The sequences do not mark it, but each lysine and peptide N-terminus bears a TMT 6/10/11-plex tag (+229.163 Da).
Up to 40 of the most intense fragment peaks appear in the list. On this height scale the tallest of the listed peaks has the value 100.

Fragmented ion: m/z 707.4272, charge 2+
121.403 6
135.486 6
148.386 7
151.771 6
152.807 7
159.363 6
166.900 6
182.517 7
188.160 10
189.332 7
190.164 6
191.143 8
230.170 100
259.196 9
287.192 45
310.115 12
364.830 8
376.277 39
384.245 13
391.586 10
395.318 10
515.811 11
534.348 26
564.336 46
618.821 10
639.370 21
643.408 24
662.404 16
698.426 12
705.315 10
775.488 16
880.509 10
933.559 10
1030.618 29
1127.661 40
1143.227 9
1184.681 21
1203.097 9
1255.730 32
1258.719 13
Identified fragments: 376.277 -> y1 +K, 534.348 -> y3 +GT, 662.404 -> y4 +Q, 775.488 -> y5 +L, 933.559 -> y7 +GT, 1030.618 -> y8 +P, 515.811 -> y8^2+, 1127.661 -> y9 +P, 564.336 -> y9^2+, 287.192 -> b1 +G, 384.245 -> b2 +P, 639.370 -> b5 +PGT, 880.509 -> b7 +LQ, 259.196 -> a1, 698.426 -> parent-18^2+, 230.170 -> cleaved tag
Candidate peptides:
- GPPGTLQGTK [almost certain, 99%]
Molecular formula: C57[13C]8H110N14[15N]2O18
Monoisotopic mass: 1412.8393 Da
Error: +0.4 ppm
Intensity explained: 64%
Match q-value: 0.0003
Order not fixed by the main ion series: G4-T5, G8-T9

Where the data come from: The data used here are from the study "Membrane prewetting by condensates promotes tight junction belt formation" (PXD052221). The sample comes from Canis lupus familiaris. The sample: strain: MDCK-II. Protein cleavage by trypsin. MS/MS acquired on Orbitrap Fusion Lumos.